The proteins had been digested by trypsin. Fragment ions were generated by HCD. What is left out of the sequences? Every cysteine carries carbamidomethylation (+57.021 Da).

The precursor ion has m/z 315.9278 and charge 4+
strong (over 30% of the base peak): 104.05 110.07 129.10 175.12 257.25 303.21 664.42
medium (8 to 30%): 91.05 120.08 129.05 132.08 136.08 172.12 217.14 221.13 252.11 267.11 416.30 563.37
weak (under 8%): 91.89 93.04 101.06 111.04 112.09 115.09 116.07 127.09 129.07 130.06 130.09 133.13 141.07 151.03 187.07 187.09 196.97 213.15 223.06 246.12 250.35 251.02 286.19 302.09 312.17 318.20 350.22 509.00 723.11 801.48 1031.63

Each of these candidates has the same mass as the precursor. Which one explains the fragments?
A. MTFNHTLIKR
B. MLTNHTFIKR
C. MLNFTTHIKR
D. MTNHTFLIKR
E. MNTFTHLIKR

Final answer: B, MLTNHTFIKR.

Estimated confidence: 99%
Fragment annotation:
175.12,y1
303.21,y2
416.30,y3
563.37,y4
664.42,y5
801.48,y6
286.19,y2-NH3
217.14,a2
252.11,internal NH
104.05,immonium M
110.07,immonium H
112.09,immonium R-NH3
120.08,immonium F